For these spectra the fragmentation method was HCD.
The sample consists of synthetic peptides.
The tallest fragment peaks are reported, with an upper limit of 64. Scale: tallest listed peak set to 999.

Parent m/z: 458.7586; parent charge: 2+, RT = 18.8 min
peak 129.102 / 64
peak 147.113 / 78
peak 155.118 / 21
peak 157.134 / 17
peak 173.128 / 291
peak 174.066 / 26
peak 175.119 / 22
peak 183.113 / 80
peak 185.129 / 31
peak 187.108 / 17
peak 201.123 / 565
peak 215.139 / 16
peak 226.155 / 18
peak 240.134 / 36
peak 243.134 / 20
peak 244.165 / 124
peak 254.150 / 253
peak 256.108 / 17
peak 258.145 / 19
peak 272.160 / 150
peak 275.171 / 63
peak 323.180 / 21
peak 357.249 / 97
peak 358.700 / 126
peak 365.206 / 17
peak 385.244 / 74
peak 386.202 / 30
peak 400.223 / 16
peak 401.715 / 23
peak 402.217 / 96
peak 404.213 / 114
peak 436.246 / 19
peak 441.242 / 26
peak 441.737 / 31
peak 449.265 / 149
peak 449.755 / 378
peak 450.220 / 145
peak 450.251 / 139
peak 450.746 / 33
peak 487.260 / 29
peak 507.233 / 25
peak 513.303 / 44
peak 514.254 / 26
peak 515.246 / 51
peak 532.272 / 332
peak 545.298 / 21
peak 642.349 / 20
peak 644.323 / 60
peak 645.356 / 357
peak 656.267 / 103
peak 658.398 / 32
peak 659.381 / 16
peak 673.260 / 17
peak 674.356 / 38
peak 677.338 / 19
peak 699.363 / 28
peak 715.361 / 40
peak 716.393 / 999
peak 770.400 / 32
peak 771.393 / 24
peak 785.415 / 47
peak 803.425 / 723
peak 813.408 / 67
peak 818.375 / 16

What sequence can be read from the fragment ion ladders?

The precursor ion (m/z 458.7586, charge 2+) has a neutral mass of 915.503 Da.

Take water plus a proton (19.018) as the start and read the y series from the C-terminus:
y1 147.113: +128.095 = K
y2 275.171: +128.058 = Q
y3 404.213: +129.042 = E
y4 532.272: +128.059 = Q
y5 645.356: +113.084 = L/I
y6 716.393: +71.037 = A
y7 803.425: +87.032 = S
MH+ - last y ion: 113.08 = L/I

From the N-terminus, the b series, with one proton (1.007) as its origin:
b2 201.123: +200.116 = a gap that fits L/I + S, or T + V (order open)
b3 272.160: +71.037 = A
b4 385.244: +113.084 = L/I
b5 513.303: +128.059 = Q
b6 642.349: +129.046 = E
b7 770.400: +128.051 = Q
Beyond the last b ion, up to the whole peptide (MH+, less water): 128.10 = K

The match is the peptide LSALQEQK. Its calculated mass is 915.503 Da. The mass differences alone cannot distinguish L from I.

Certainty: almost certain
Fragment annotation:
ion	m/z
y1-H2O	129.102
y1	147.113
int AL-CO	157.134
a2	173.128
b2-H2O	183.113
int AL	185.129
b2	201.123
a3	244.165
b3-H2O	254.150
y2-NH3	258.145
b3	272.160
y2	275.171
y5²⁺	323.180
a4	357.249
y6²⁺	358.700
b4	385.244
y3-H2O	386.202
y7²⁺	402.217
y3	404.213
prec-H2O²⁺	449.755
b5	513.303
y4-NH3	515.246
y4	532.272
b6	642.349
y5	645.356
y6-NH3	699.363
y6	716.393
b7	770.400
y7-H2O	785.415
y7	803.425